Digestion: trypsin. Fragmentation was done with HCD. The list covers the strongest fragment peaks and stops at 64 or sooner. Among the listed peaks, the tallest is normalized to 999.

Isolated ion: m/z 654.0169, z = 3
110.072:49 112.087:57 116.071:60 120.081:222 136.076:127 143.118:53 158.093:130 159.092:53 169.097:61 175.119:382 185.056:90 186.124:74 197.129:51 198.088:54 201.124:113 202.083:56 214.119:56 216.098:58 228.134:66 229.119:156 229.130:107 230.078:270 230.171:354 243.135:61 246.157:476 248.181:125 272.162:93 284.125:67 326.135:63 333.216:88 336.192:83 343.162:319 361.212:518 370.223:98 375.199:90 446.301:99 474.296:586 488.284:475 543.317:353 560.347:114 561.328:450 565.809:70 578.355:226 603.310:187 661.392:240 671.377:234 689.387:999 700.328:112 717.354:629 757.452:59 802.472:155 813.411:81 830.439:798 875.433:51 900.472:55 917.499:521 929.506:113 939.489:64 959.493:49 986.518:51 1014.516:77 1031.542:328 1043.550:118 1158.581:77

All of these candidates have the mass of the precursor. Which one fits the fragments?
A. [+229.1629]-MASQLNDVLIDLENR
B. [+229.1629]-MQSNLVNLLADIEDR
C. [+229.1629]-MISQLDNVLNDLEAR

Option: C; peptide: [+229.1629]-MISQLDNVLNDLEAR. Match counts for b and y ions: 2 for A, 2 for B and 17 for C.

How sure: very high, 99%
Peak annotations:
- b(4), 689.387
- y(7), 830.439
- y(6), 717.354
- b(2), 474.296
- b(6), 917.499
- b(1), 361.212
- y(2), 246.157
- y(4), 488.284
- b(3), 561.328
- y(1), 175.119
- cleaved tag, 230.171
- b(3)-18, 543.317
- b(7), 1031.542
- int. LDN, 343.162
- int. DN, 230.078
- a(4), 661.392
- b(4)-18, 671.377
- y(5), 603.310
- int. LD, 229.119
- b(5), 802.472
- y(1)-17, 158.093
- y(9), 1043.550
- y(8), 929.506
- int. IS, 201.124
- y(6)-17, 700.328
- y(2)-17, 229.130
- a(2), 446.301
- y(3), 375.199
- a(1), 333.216
- y(7)-17, 813.411
- y(10), 1158.581
- b(7)-17, 1014.516
- int. NV-28, 186.124
- int. LN, 228.134
- int. LE, 243.135
- int. SQ, 216.098
- imm. R-17, 112.087
- int. NV, 214.119
- int. DN-28, 202.083
- b(6)-17, 900.472
- int. SQ-18, 198.088